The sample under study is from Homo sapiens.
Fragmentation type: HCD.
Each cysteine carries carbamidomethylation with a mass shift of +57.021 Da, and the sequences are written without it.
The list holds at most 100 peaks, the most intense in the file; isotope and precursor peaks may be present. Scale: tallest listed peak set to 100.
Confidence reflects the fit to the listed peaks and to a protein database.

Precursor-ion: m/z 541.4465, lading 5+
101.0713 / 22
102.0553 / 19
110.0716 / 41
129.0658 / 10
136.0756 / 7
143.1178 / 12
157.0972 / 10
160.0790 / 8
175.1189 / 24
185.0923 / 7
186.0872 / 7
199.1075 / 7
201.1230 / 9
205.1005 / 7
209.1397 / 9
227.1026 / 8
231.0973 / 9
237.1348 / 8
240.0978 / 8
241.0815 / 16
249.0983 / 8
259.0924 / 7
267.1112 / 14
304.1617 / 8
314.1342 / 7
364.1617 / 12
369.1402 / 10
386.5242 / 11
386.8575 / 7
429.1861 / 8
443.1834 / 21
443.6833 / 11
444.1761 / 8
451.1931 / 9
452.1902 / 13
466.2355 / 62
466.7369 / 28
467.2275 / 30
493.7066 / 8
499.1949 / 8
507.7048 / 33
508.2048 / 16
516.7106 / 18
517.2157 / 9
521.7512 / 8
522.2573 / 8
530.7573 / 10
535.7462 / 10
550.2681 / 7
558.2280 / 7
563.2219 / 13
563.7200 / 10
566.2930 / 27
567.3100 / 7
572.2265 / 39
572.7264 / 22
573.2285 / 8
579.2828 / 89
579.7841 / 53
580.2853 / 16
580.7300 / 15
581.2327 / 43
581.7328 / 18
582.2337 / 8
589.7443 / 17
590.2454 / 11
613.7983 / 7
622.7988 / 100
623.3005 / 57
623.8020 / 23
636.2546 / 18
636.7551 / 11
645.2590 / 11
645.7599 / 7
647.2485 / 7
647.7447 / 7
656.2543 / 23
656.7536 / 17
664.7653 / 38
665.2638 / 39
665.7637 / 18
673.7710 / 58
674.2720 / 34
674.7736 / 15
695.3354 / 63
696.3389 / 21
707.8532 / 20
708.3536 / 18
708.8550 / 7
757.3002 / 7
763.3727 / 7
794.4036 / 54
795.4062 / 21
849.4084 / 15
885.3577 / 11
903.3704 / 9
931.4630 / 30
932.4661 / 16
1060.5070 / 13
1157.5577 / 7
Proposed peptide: Q[+0.9840]EQGHHGQEEQGLSPEHVEVYER
Probability correct: 65%
Competing matches: QEQGHHGQ[+0.9840]EEQGLSPEHVEVYER, probability 25%; QEQ[+0.9840]GHHGQEEQGLSPEHVEVYER, probability 10%
From protein: Protamine-2 (PRM2, P04554)
Position in protein: 24-46
Neutral mass: 2702.196 Da
Fragment assignments, assuming the first:
175.12: y1
304.16: y2
467.23: y3
566.29: y4
695.34: y5
794.40: y6
931.46: y7
466.24: y7++
1060.51: y8
530.76: y8++
1157.56: y9
579.28: y9++
386.52: y9+++
622.80: y10++
707.85: y12++
259.09: b2
444.18: b4
581.23: b5
903.37: b8
452.19: b8++
516.71: b9++
645.26: b11++
673.77: b12++
521.75: y8-H2O++
613.80: y10-H2O++
763.37: y13-NH3++
241.08: b2-H2O
369.14: b3-H2O
563.22: b5-H2O
757.30: b7-H2O
885.36: b8-H2O
443.18: b8-H2O++
507.70: b9-H2O++
572.23: b10-H2O++
636.25: b11-H2O++
664.77: b12-H2O++
665.26: b12-NH3++
102.06: a1
231.10: a2
157.10: internal SP-CO
185.09: internal SP
186.09: internal QG
199.11: internal PE-CO
201.12: internal LS
209.14: internal HV-CO
227.10: internal PE
237.13: internal HV
249.10: internal EH-H2O
267.11: internal EH
314.13: internal SPE
364.16: internal PEH
451.19: internal SPEH
101.07: immonium Q
110.07: immonium H
136.08: immonium Y
386.86: y9+++ M+1
443.68: b8-H2O++ M+1
466.74: y7++ M+1
508.20: b9-H2O++ M+1
517.22: b9++ M+1
522.26: y8-H2O++ M+1
572.73: b10-H2O++ M+1
573.23: b10-H2O++ M+2
579.78: y9++ M+1
580.29: y9++ M+2
582.23: b5 M+1
623.30: y10++ M+1
623.80: y10++ M+2
636.76: b11-H2O++ M+1
645.76: b11++ M+1
665.76: b12-NH3++ M+1
674.27: b12++ M+1
674.77: b12++ M+2
696.34: y5 M+1
708.35: y12++ M+1
708.86: y12++ M+2
795.41: y6 M+1
932.47: y7 M+1